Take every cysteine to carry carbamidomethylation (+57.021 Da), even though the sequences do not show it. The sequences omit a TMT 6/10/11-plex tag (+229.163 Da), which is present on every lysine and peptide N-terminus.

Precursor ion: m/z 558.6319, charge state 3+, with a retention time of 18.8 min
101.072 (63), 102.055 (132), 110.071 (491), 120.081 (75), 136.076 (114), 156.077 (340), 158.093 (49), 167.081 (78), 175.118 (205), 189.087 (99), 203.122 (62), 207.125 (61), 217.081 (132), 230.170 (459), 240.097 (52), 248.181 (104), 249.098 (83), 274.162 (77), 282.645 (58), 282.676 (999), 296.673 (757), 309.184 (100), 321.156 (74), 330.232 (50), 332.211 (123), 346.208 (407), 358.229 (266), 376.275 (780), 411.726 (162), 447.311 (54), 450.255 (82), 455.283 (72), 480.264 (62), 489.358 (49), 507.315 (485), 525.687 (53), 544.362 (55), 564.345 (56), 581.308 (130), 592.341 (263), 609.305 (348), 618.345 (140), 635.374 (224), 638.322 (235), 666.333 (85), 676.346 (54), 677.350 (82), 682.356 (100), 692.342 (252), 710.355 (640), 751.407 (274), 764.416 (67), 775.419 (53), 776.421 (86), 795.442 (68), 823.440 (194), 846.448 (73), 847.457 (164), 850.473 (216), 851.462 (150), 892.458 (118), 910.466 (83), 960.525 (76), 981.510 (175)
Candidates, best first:
  YSETISEQMK, near certain, 99%
Mods: only the fixed ones; Calculated mass: 1672.8748 Da; Explained intensity: 38%; Bonds covered: 8 of 9; Order taken from the database: Y1-S2
Annotated peaks: 376.275 [y1], 507.315 [y2], 635.374 [y3], 764.416 [y4], 480.264 [b2], 609.305 [b3], 710.355 [b4], 823.440 [b5], 910.466 [b6], 618.345 [y3-NH3], 692.342 [b4-H2O], 892.458 [b6-H2O], 581.308 [a3], 682.356 [a4], 795.442 [a5], 101.072 [imm Q], 102.055 [imm E], 136.076 [imm Y], 230.170 [intact tag]

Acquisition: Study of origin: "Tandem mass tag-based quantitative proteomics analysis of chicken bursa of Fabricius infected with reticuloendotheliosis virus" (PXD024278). Sample source (organism): Gallus gallus. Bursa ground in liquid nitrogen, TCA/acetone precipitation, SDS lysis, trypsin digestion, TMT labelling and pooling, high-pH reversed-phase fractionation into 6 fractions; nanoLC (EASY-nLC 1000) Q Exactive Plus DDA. Sample conditions: strain: specific-pathogen-free chicken; material: bursa of Fabricius; fraction: 8. The digest was prepared with trypsin. Instrument = Q Exactive Plus; fragmentation = HCD.